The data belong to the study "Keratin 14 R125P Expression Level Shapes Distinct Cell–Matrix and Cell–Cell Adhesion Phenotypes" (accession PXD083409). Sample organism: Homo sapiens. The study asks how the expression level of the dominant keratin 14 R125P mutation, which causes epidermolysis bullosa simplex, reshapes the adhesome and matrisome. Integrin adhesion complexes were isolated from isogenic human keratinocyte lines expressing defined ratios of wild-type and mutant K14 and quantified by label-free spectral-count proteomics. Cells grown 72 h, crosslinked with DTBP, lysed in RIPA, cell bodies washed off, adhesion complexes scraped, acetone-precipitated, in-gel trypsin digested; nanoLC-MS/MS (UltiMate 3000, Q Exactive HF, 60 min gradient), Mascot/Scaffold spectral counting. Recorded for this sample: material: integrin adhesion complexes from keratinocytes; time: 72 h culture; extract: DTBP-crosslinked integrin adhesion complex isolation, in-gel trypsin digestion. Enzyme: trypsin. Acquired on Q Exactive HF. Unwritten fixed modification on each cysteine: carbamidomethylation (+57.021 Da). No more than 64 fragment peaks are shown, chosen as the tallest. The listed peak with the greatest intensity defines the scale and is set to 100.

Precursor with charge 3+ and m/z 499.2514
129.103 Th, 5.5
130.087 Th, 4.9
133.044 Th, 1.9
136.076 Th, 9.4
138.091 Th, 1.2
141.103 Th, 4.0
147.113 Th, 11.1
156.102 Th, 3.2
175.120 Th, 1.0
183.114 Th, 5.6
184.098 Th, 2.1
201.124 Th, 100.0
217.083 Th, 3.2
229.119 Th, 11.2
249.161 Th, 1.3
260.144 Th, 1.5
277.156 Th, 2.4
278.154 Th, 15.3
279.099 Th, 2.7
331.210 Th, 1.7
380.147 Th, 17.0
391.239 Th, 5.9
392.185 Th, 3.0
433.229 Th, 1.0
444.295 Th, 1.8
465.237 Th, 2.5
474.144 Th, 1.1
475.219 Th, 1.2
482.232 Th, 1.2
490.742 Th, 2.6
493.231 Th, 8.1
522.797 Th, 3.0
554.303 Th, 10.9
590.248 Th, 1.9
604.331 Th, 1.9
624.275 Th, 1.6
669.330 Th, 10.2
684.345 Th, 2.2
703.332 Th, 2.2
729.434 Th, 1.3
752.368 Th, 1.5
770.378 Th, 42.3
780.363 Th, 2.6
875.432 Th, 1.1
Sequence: GACYPPVGDLLVGR, carrying a sodium ion in place of a proton (+21.982 Da) at an undetermined site (confidence 0.40); else anything else (confidence 0.60)
Observed mass: 1494.732 Da
Annotation:
133.044  immonium C(cam)
136.076  immonium Y
175.120  y1
331.210  y3
444.295  y4
522.797  y10++
604.331  y11++
684.345  y12++